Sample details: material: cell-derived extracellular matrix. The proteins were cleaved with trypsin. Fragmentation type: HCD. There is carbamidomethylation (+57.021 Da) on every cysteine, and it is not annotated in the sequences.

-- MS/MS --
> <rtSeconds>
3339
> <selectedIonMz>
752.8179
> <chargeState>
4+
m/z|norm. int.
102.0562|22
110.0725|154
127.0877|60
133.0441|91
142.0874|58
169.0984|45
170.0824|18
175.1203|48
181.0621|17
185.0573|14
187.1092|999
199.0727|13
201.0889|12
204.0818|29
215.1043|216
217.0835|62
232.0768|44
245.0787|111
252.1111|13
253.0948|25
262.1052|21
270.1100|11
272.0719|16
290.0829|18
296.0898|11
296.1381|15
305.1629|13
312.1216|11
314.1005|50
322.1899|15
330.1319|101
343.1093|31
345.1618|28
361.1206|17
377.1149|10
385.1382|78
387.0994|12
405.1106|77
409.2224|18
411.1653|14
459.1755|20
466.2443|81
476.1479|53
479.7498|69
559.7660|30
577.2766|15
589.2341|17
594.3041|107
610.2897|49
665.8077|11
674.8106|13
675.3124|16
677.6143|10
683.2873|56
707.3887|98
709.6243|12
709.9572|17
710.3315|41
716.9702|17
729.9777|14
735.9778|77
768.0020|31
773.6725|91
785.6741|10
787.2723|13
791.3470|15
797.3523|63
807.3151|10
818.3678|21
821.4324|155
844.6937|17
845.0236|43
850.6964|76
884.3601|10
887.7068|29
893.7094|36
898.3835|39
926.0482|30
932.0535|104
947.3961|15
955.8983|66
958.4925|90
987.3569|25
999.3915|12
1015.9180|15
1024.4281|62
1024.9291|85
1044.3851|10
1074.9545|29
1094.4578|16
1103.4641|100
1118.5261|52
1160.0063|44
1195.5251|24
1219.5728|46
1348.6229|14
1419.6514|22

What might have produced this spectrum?
DVDECALGTHN[Deamidated]CSEAETCHNIQGSFR [99%]

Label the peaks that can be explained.
102.0562 (imm. E); 110.0725 (imm. H); 133.0441 (imm. C(cam)); 175.1203 (y1); 187.1092 (a2); 199.0727 (int SE-H2O); 201.0889 (int EA); 204.0818 (int CA-CO); 215.1043 (b2); 217.0835 (int SE); 232.0768 (int CA); 245.0787 (int DE); 252.1111 (int HN); 253.0948 (int HN[Deamidated]); 272.0719 (int EC-H2O); 290.0829 (int EC); 296.1381 (int GTH); 305.1629 (y2-NH3); 312.1216 (b3-H2O); 322.1899 (y2); 330.1319 (b3); 343.1093 (int ECA-H2O); 345.1618 (int CAL); 361.1206 (int ECA); 377.1149 (int CSE); 387.0994 (int DEC-H2O); 405.1106 (int DEC); 409.2224 (y3); 411.1653 (int GTHN[Deamidated]); 459.1755 (b4); 466.2443 (y4); 476.1479 (int DECA); 479.7498 (y8++); 559.7660 (y9++); 577.2766 (y5-NH3); 594.3041 (y5); 610.2897 (y10++); 665.8077 (y11-H2O++); 674.8106 (y11++); 675.3124 (y11++ 13C); 683.2873 (y17+++); 707.3887 (y6); 710.3315 (y12++); 716.9702 (y18+++); 735.9778 (y19+++); 773.6725 (y20+++); 797.3523 (y21+++); 818.3678 (y14++); 821.4324 (y7); 850.6964 (y22+++); 893.7094 (y23+++); 898.3835 (y15++); 932.0535 (y24+++); 955.8983 (y16++); 958.4925 (y8); 1015.9180 (y17-NH3++); 1024.4281 (y17++); 1024.9291 (y17++ 13C); 1074.9545 (y18++); 1094.4578 (y19-H2O++); 1103.4641 (y19++); 1118.5261 (y9); 1160.0063 (y20++); 1195.5251 (y21++); 1219.5728 (y10); 1348.6229 (y11); 1419.6514 (y12)

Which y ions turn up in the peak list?
y1, y2, y3, y4, y5, y6, y7, y8, y9, y10, y11, y12, y14, y15, y16, y17, y18, y19, y20, y21, y22, y23 and y24.

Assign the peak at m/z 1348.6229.
Assignment for m/z 1348.6229: y11, i.e. the last 11 residues (ETCHNIQGSFR), charge 1+.

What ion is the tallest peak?
Ion a2 is the peak at m/z 187.1092: the first 2 residues (DV), charge 1+, minus CO.

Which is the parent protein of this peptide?
Fibulin-2 (FBLN2, P98095), residues 1025 to 1050.